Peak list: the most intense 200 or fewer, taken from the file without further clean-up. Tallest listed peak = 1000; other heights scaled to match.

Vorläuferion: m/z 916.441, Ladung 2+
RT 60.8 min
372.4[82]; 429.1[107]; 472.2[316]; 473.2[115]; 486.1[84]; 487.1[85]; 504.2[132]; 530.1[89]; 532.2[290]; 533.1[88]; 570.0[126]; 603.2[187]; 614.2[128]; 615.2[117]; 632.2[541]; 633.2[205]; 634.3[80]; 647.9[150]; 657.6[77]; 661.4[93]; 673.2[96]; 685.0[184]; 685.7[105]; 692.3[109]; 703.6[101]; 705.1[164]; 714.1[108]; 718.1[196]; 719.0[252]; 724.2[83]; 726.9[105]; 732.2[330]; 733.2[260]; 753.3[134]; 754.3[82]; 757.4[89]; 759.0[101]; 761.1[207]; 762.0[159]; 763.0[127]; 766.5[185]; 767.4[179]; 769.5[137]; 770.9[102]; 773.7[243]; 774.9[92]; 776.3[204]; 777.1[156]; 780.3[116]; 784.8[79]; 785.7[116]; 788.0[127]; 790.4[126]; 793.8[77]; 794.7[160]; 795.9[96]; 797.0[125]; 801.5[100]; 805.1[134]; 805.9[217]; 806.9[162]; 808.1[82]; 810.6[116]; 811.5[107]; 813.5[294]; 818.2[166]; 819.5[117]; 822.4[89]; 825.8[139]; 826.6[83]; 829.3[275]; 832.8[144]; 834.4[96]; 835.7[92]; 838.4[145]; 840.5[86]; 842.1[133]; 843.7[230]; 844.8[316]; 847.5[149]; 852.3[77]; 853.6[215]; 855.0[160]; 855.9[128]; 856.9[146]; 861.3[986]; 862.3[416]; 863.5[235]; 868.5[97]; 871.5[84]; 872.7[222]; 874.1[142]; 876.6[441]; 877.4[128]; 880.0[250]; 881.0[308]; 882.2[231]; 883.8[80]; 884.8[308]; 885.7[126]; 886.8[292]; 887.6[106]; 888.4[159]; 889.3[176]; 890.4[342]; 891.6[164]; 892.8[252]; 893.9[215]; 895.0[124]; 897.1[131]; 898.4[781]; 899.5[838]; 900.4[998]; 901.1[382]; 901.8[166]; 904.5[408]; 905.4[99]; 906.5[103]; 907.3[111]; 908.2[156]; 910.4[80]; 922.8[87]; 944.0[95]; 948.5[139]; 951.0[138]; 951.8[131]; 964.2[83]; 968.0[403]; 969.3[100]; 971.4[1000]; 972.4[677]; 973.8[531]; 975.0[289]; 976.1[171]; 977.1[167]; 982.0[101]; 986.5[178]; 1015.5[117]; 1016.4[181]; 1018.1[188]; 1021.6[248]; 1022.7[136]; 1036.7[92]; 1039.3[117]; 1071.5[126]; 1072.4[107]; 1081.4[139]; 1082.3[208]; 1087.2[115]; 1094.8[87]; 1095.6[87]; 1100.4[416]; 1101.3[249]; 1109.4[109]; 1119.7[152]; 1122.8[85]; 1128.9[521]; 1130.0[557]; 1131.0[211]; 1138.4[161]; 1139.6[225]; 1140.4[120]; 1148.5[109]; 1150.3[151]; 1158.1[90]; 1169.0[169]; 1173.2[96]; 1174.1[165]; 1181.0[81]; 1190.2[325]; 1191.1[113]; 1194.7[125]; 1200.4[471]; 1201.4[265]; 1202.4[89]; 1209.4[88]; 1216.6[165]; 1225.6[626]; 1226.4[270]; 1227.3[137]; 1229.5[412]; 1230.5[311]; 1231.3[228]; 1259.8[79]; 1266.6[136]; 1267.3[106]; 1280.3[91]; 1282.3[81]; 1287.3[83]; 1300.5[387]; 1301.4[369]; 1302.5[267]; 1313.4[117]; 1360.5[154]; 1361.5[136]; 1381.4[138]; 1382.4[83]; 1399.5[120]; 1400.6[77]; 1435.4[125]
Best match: GVEFVAEEPLEC[+57.0215]PLDK [secure]
Modifications: carbamidomethylation on C12 | Theoretical neutral mass: 1830.8710 Da | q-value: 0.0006 | Measured neutral mass: 1830.867 Da | Residues whose order the peaks leave open: G1-F4, P9-L10, P13-K16
Peak labels: {"472.2": "y4", "473.2": "y4+i", "532.2": "b5", "533.1": "b5+i", "603.2": "b6", "632.2": "y5", "633.2": "y5+i", "732.2": "b7", "761.1": "y6", "861.3": "b8", "862.3": "b8+i", "907.3": "precursor-18^2", "971.4": "y8", "972.4": "y8+i", "1071.5": "b10", "1072.4": "b10+i", "1100.4": "y9", "1101.3": "y9+i", "1200.4": "b11", "1201.4": "b11+i", "1229.5": "y10", "1230.5": "y10+i", "1300.5": "y11", "1301.4": "y11+i", "1360.5": "b12", "1361.5": "b12+i", "1399.5": "y12", "1400.6": "y12+i"}

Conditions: Untargeted LC-MS runs of samples labelled Opuntia (prickly pear cactus), in two groups coded E and EndoR that were acquired on different occasions. The proteins underwent trypsin digestion. Fragmentation | CID. Fragments were measured at unit resolution, so match them within 0.5 m/z.